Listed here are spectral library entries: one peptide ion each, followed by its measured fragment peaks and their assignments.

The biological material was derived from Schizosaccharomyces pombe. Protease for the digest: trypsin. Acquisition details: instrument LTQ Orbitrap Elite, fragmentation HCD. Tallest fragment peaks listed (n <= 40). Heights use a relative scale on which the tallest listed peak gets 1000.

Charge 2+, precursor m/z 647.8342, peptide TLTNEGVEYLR
m=120.058 i=33; m=175.119 i=73 "y1"
m=187.144 i=1000 "a2"; m=215.139 i=581 "b2"
m=216.098 i=123 "internal-TN"; m=244.093 i=24 "internal-NE"
m=288.203 i=53 "y2"; m=316.187 i=143 "b3"
m=345.140 i=81 "internal-TNE"; m=385.135 i=40
m=412.218 i=34 "b4-H2O"; m=413.201 i=27 "b4-NH3"
m=430.228 i=29 "b4"; m=451.266 i=102 "y3"
m=490.247 i=25 "y8 2+"; m=523.250 i=26
m=524.237 i=27; m=531.764 i=58 "y9-H2O 2+"
m=532.259 i=61 "y9-NH3 2+"; m=540.769 i=166 "y9 2+"
m=542.247 i=33 "b5-NH3"; m=559.272 i=81 "b5"
m=580.309 i=288 "y4"; m=588.307 i=36 "y10-H2O 2+"
m=597.310 i=40 "y10 2+"; m=629.824 i=26
m=630.323 i=71; m=630.816 i=36
m=638.830 i=308 "p-H2O 2+"; m=639.822 i=36
m=679.378 i=101 "y5"; m=736.398 i=610 "y6"
m=847.425 i=31 "y7-H2O"; m=865.441 i=303 "y7"
m=962.448 i=23 "y8-NH3"; m=979.484 i=423 "y8"
m=1062.514 i=37 "y9-H2O"; m=1063.505 i=81 "y9-NH3"
m=1080.531 i=932 "y9"; m=1091.497 i=25
Confidence in the match: 99%